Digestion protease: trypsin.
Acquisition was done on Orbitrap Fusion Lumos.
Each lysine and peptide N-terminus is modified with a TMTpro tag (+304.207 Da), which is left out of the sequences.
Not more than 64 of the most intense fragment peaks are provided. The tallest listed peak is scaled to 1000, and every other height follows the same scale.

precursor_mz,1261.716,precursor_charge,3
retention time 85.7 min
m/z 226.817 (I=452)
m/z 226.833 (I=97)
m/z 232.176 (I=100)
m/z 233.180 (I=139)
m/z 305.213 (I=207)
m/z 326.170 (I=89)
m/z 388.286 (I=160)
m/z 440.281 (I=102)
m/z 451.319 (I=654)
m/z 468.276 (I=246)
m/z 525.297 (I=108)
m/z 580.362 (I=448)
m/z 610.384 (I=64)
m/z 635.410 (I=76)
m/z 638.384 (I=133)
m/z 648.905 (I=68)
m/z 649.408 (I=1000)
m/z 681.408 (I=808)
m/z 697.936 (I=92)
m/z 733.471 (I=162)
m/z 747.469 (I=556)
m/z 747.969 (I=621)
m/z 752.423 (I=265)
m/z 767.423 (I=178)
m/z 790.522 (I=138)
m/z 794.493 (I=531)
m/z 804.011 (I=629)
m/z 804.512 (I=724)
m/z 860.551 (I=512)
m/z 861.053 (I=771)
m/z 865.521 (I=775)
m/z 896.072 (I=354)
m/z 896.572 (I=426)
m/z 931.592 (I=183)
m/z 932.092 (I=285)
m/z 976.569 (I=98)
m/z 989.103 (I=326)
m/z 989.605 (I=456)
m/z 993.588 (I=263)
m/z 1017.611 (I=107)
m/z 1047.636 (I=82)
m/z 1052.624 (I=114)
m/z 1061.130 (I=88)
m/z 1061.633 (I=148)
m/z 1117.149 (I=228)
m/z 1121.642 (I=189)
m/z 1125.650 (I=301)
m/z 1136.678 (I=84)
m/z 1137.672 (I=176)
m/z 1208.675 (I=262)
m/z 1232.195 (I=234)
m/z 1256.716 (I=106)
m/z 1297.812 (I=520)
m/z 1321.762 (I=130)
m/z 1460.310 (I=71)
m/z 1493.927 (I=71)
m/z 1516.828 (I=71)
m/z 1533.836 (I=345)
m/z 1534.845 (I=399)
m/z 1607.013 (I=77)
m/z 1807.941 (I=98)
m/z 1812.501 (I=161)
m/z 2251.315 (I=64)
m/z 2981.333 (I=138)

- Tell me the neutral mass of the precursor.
  From (m/z − 1.00728) × 3 we get 3782.126 Da.

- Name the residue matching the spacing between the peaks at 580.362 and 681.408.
  The gap amounts to 101.046; the matching residue is threonine (T) at residue mass 101.048.

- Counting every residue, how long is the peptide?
  27 residues.

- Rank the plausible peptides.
    YGLNIKPVILAADGSEPDLSQQALTEK: near certain, 99%

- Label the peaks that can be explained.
  451.319 [y1 +K], 580.362 [y2 +E], 681.408 [y3 +T], 794.493 [y4 +L], 993.588 [y6 +QA], 1121.642 [y7 +Q], 1208.675 [y8 +S], 1321.762 [y9 +L], 1533.836 [y11 +PD], 767.423 [y11^2+], 468.276 [b1 +Y], 525.297 [b2 +G], 638.384 [b3 +L], 752.423 [b4 +N], 1297.812 [b6 +IK], 649.408 [b6^2+], 697.936 [b7^2+ +P], 1493.927 [b8 +V], 747.469 [b8^2+], 1607.013 [b9 +I], 804.011 [b9^2+], 860.551 [b10^2+ +L], 896.072 [b11^2+ +A], 931.592 [b12^2+ +A], 989.103 [b13^2+ +D], 1017.611 [b14^2+ +G], 1061.130 [b15^2+ +S], 1125.650 [b16^2+ +E], 976.569 [y6-NH3], 1052.624 [b15-NH3^2+], 440.281 [a1], 610.384 [a3], 326.170 [int. PDL], 305.213 [whole tag], 747.969 [b8^2+ iso1], 804.512 [b9^2+ iso1], 861.053 [b10^2+ iso1], 896.572 [b11^2+ iso1], 932.092 [b12^2+ iso1], 989.605 [b13^2+ iso1], 1061.633 [b15^2+ iso1], 1534.845 [y11 iso1]

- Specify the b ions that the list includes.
  b1, b2, b3, b4, b6, b7, b8, b9, b10, b11, b12, b13, b14, b15 and b16.

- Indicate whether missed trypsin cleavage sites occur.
  No.